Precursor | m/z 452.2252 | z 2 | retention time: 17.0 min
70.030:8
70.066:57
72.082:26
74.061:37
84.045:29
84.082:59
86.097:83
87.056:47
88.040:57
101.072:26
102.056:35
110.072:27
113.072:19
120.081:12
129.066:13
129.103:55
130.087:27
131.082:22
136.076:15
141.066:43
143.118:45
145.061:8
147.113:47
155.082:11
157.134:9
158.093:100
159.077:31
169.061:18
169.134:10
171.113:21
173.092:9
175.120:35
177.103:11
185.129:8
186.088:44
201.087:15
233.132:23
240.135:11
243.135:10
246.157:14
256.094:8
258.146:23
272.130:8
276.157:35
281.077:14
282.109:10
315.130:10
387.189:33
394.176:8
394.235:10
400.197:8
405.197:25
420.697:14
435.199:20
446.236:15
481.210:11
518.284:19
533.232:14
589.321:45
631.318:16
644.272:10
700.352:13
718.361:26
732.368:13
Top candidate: NAEALEEK (confidence 99%)
Theoretical neutral mass: 902.4345 Da; Share of listed intensity explained: 49%; Bonds covered: 6 of 7; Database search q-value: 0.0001; Organism: Homo sapiens
Fragment ions: 147.11 is y1, 276.16 is y2, 405.20 is y3, 518.28 is y4, 589.32 is y5, 718.36 is y6, 186.09 is b2, 315.13 is b3, 129.10 is y1-H2O, 130.09 is y1-NH3, 258.15 is y2-H2O, 387.19 is y3-H2O, 700.35 is y6-H2O, 169.06 is b2-NH3, 87.06 is a1, 158.09 is a2, 84.05 is immonium E-H2O, 84.08 is immonium K-NH3, 86.10 is immonium L/I, 102.06 is immonium E

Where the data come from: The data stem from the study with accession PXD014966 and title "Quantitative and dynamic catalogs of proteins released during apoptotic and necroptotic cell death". The specimen is from Homo sapiens. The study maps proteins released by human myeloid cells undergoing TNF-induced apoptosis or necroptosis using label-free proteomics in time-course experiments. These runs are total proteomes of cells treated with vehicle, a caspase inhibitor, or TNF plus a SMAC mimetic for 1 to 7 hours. Sample conditions: time: 7 h; method: label-free. The peptides result from digestion with trypsin. Ions fragmented via HCD.